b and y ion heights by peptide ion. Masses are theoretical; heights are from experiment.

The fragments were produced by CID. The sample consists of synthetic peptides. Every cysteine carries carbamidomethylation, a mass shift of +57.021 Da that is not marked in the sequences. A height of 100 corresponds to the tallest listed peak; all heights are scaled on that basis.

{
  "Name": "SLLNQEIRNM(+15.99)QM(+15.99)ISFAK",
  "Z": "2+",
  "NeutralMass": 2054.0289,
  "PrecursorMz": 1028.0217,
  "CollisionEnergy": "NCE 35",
  "Mz": [987.464, 452.250, 954.537, 802.400, 984.506, 1603.793],
  "intensity": [100, 33, 33, 17, 17, 17],
  "label": ["y8", "y4", "b8", "b13++", "y16++", "b13"]
}

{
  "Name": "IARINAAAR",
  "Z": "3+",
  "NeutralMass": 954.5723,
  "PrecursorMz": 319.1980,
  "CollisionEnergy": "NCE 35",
  "Mz": [421.751, 386.233, 246.156, 388.230, 175.119, 185.128, 284.682, 308.182, 341.230, 194.619, 227.660, 251.640, 355.719, 391.238, 454.314, 159.100, 171.118, 568.357],
  "intensity": [100, 33, 10, 10, 9, 6, 6, 4, 4, 3, 3, 2, 2, 2, 2, 1, 1, 1],
  "label": ["y8++", "y7++", "y2", "y4", "y1", "b2", "b5++", "y6++", "b3", "y4++", "b4++", "y5++", "b7++", "b8++", "b4", "y3++", "b3++", "b5"]
}

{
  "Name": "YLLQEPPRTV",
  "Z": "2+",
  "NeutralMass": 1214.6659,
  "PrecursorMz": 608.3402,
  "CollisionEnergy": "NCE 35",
  "Mz": [569.341, 698.383, 647.340, 470.267, 826.442, 277.155, 939.526, 518.297, 390.239, 549.801, 472.288, 413.725, 499.277, 526.809, 744.393, 285.174, 375.235, 997.547],
  "intensity": [100, 37, 31, 21, 21, 17, 15, 10, 7, 6, 5, 3, 3, 2, 2, 1, 1, 1],
  "label": ["y5", "y6", "b5", "y8++", "y7", "b2", "y8", "b4", "b3", "b9++", "y4", "y7++", "b8++", "y9++", "b6", "y5++", "y3", "b8"]
}

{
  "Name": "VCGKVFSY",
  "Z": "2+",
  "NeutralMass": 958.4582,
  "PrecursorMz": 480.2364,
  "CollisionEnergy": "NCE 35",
  "Mz": [700.366, 430.702, 260.106, 778.392, 860.397, 182.081, 691.360, 269.113, 389.699, 544.291, 416.182, 445.223, 223.115, 317.128, 515.250, 643.345, 346.183],
  "intensity": [100, 43, 29, 17, 17, 16, 16, 14, 6, 4, 3, 3, 2, 2, 2, 2, 1],
  "label": ["y6", "y7++", "b2", "b7", "y7", "y1", "b6", "y2", "b7++", "b5", "y3", "b4", "b4++", "b3", "y4", "y5", "b6++"]
}

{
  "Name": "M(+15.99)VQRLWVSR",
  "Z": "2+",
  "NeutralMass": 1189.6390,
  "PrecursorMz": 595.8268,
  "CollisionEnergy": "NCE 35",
  "Mz": [929.503, 547.299, 660.383, 1016.535, 531.271, 262.151, 830.434, 361.219, 522.309, 644.355, 175.119, 415.721, 465.255, 472.775, 508.771, 247.111, 375.170, 408.746, 816.484, 1043.611],
  "intensity": [100, 75, 69, 62, 59, 56, 53, 34, 31, 31, 22, 16, 16, 16, 9, 6, 6, 6, 6, 3],
  "label": ["b7", "y4", "y5", "b8", "b4", "y2", "b6", "y3", "y8++", "b5", "y1", "b6++", "b7++", "y7++", "b8++", "b2", "b3", "y6++", "y6", "y8"]
}

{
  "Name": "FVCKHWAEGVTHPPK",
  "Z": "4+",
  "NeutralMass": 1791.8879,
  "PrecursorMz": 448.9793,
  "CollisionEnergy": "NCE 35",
  "Mz": [516.258, 341.218, 432.732, 549.601, 484.900, 658.316, 468.251, 607.792, 247.144, 429.708, 561.291, 420.216, 558.258, 726.846, 407.175, 465.226, 579.325, 629.820, 244.166, 368.211, 374.529, 535.270, 735.415, 171.113, 439.213, 478.277, 517.250, 529.747, 147.113, 239.642, 290.166, 672.329, 864.457, 226.803, 288.824, 336.668, 339.700, 372.508, 405.531, 462.914, 678.393, 693.867],
  "intensity": [100, 40, 33, 27, 20, 12, 9, 9, 8, 8, 8, 7, 7, 7, 5, 5, 5, 5, 4, 4, 4, 4, 4, 3, 3, 3, 3, 3, 2, 2, 2, 2, 2, 1, 1, 1, 1, 1, 1, 1, 1, 1],
  "label": ["y13+++", "y3", "y8++", "b14+++", "b12+++", "b11++", "y9++", "b10++", "b2", "b6++", "y10++", "y11+++", "b9++", "b12++", "b3", "b7++", "y5", "y11++", "y2", "y7++", "y10+++", "b4", "y7", "y3++", "b11+++", "y4", "b13+++", "b8++", "y1", "y4++", "y5++", "b5", "y8", "y6+++", "y8+++", "b5++", "y6++", "b9+++", "b10+++", "y12+++", "y6", "y12++"]
}

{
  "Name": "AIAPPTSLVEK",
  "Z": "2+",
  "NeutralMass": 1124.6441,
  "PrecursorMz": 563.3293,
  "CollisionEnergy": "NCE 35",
  "Mz": [435.750, 471.269, 870.493, 941.530, 256.166, 185.128, 773.440, 450.271, 527.811, 850.503, 979.546, 375.224, 751.435],
  "intensity": [100, 67, 35, 23, 9, 6, 6, 3, 2, 2, 2, 1, 1],
  "label": ["y8++", "y9++", "y8", "y9", "b3", "b2", "y7", "b5", "y10++", "b9", "b10", "y3", "b8"]
}

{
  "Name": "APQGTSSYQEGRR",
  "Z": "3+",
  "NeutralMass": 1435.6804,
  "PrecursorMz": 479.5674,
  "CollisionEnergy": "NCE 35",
  "Mz": [634.803, 570.773, 683.329, 448.223, 491.739, 542.257, 169.097, 404.707],
  "intensity": [100, 65, 8, 6, 6, 6, 4, 4],
  "label": ["y11++", "y10++", "y12++", "y7++", "y8++", "b6", "b2", "y6++"]
}

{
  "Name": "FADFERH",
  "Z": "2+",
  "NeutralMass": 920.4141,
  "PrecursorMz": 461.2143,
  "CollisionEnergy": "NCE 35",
  "Mz": [703.316, 352.162, 588.289, 387.680, 334.140, 766.352, 219.113, 441.220, 312.178, 774.353, 156.077, 294.648, 610.251, 481.208, 383.680],
  "intensity": [100, 57, 45, 36, 34, 32, 31, 28, 24, 15, 14, 11, 7, 2, 1],
  "label": ["y5", "y5++", "y4", "y6++", "b3", "b6", "b2", "y3", "y2", "y6", "y1", "y4++", "b5", "b4", "b6++"]
}

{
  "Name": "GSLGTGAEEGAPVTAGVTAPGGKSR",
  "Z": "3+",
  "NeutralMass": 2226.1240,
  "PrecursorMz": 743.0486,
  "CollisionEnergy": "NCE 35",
  "Mz": [906.466, 842.437, 713.394, 877.955, 956.990, 985.500, 684.883, 601.342, 773.426, 802.358, 673.315, 930.416, 672.379, 416.214, 551.304, 929.516, 315.166, 436.751, 544.273, 859.379, 1042.043, 387.217, 473.235, 504.289, 872.495, 1000.553, 1298.622],
  "intensity": [100, 96, 85, 41, 30, 30, 21, 10, 6, 6, 5, 5, 4, 3, 3, 3, 2, 2, 2, 2, 2, 1, 1, 1, 1, 1, 1],
  "label": ["y20++", "y18++", "y16++", "y19++", "y21++", "y22++", "y15++", "y6", "y8", "b9", "b8", "b11", "y7", "b5", "y12++", "y10", "b4", "y9++", "b7", "b10", "y23++", "y8++", "b6", "y5", "y9", "y11", "b15"]
}

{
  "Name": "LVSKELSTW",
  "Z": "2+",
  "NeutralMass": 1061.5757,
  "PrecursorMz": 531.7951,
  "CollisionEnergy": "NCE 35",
  "Mz": [850.430, 858.493, 670.413, 205.097, 213.160, 393.177, 757.445, 306.145, 475.253, 429.750, 763.398, 506.261, 214.647, 300.192, 425.719, 428.287, 557.329, 635.304, 949.499],
  "intensity": [100, 36, 32, 29, 25, 15, 11, 10, 6, 4, 4, 3, 2, 2, 2, 2, 2, 2, 2],
  "label": ["y7", "b8", "b6", "y1", "b2", "y3", "b7", "y2", "y8++", "b8++", "y6", "y4", "b4++", "b3", "y7++", "b4", "b5", "y5", "y8"]
}

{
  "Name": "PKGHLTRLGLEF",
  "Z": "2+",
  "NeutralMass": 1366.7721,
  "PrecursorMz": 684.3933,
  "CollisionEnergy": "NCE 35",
  "Mz": [601.854, 1142.632, 835.467, 948.551, 537.333, 635.867, 571.819, 533.319, 790.468, 1085.610, 1073.658, 734.420, 226.155, 578.318, 903.552, 420.235, 634.367, 543.309, 960.574, 480.791, 295.129, 283.176, 395.738, 452.280, 1202.700, 408.213, 465.234],
  "intensity": [100, 60, 38, 33, 30, 29, 18, 14, 12, 12, 10, 9, 8, 8, 8, 7, 7, 6, 6, 5, 3, 2, 2, 2, 2, 1, 1],
  "label": ["b11++", "y10", "y7", "y8", "b10++", "y11++", "y10++", "b5", "b7", "y9", "b10", "y6", "b2", "y5", "b8", "b4", "b6", "y9++", "b9", "b9++", "y2", "b3", "b7++", "b8++", "b11", "y3", "y4"]
}